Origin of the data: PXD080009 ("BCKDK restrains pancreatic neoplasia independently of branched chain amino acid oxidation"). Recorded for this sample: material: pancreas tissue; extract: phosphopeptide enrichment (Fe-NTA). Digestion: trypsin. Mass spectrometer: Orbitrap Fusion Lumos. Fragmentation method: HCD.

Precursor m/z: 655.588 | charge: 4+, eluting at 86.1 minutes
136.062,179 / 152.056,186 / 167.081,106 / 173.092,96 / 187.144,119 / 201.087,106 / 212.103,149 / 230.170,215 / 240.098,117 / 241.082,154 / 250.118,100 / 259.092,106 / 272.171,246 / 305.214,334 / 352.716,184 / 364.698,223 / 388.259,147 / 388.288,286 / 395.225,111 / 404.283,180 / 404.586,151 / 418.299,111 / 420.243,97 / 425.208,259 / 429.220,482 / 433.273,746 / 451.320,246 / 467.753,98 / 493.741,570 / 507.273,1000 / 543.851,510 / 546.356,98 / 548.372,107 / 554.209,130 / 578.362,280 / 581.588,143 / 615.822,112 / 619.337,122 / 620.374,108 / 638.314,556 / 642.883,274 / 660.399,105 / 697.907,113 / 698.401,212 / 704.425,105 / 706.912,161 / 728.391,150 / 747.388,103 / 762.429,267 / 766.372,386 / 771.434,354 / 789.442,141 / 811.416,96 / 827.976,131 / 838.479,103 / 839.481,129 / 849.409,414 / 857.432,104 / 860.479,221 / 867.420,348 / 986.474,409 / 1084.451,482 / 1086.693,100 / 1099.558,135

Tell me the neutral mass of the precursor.
Evaluating 4 × (m/z − 1.00728) gives 2618.323 Da.

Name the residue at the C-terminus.
R, that is, arginine.

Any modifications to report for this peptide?
Yes. Present: a TMTpro tag on the N-terminus, phosphorylation on S10 and a TMTpro tag on K15.

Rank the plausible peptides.
1. [TMTpro]-SDMQTIEQES[Phospho]PTLAK[TMTpro]PR - 99%

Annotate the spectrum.
y(2) at 272.171 | y(4) 2+ at 388.259 | y(7) at 1086.693 | y(7) 2+ at 543.851 | b(2) at 507.273 | b(3) at 638.314 | b(4) at 766.372 | b(5) at 867.420 | y(8)-H3PO4 2+ at 578.362 | y(9)-H3PO4 2+ at 642.883 | y(10)-H3PO4 2+ at 706.912 | y(10)-NH3 2+ at 747.388 | y(11)-H3PO4 2+ at 771.434 | y(11)-H2O 2+ at 811.416 | y(12)-H3PO4 2+ at 827.976 | b(5)-H2O at 849.409 | whole tag at 305.214

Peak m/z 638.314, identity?
m/z 638.314 is labelled b(3), which refers to the first 3 residues (SDM), charge 1+.